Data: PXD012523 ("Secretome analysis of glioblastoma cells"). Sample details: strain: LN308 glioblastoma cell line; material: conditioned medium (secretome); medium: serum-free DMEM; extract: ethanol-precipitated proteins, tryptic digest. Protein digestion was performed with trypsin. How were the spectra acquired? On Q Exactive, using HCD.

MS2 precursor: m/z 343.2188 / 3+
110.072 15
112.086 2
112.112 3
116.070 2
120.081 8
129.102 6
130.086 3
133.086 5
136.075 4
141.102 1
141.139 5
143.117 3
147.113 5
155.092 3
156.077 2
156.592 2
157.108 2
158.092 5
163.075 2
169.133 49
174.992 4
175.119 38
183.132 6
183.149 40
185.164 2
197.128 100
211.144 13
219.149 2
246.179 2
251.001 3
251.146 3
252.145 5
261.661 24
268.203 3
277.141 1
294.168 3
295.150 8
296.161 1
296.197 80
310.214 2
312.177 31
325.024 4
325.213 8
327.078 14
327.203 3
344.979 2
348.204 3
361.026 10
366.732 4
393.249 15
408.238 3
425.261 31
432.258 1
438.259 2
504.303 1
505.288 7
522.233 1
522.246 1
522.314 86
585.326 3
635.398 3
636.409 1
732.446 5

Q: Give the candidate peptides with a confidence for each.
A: KKQHLFVK
Conf.: very strong
Runners-up: -

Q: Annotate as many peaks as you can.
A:
  110.07 imm. H
  120.08 imm. F
  129.10 b2²⁺
  130.09 y1-NH3
  147.11 y1
  197.13 y3²⁺
  246.18 y2
  261.66 b4²⁺
  393.25 y3
  504.30 b4-H2O
  505.29 b4-NH3
  522.31 b4
  635.40 b5

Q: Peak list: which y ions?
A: y1, y2 and y3.